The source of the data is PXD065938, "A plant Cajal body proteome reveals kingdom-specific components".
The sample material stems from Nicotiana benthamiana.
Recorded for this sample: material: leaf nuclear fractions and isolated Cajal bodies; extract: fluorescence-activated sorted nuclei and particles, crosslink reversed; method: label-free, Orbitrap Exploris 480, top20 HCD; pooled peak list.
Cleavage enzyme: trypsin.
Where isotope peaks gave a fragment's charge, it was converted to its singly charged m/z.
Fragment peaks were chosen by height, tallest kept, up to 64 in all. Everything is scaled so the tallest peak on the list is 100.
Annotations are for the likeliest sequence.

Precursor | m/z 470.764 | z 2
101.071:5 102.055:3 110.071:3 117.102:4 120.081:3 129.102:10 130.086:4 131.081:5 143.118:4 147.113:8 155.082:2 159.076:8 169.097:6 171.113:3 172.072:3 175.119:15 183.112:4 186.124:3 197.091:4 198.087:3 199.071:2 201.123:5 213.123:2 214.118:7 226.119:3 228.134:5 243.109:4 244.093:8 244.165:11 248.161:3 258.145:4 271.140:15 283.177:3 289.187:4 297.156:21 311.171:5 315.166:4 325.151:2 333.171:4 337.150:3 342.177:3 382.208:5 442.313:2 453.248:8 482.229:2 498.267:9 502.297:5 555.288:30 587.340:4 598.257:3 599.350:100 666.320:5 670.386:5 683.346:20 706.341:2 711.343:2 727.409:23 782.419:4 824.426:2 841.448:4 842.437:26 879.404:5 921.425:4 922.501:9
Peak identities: 147.113 y1 +K | 289.187 y3 +AA | 502.297 y6 +GGV | 599.350 y7 +P | 670.386 y8 +A | 727.409 y9 +G | 841.448 y10 +N | 214.118 b2 +VN | 271.140 b3 +G | 342.177 b4 +A | 129.102 y1-H2O | 130.086 y1-NH3 | 201.123 y2-NH3 | 824.426 y10-NH3 | 197.091 b2-NH3 | 325.151 b4-NH3 | 186.124 a2 | 226.119 int(GAP) | 228.134 int(GVA) | 243.109 int(NGA) | 311.171 int(PGGV) | 382.208 int(PGGVA) | 453.248 int(PGGVAA)
Putative IDs:
1. VNGAPGGVAAK | 0.99
Elemental formula: C40H69N13O13 | Calculated monoisotopic mass: 939.5138 Da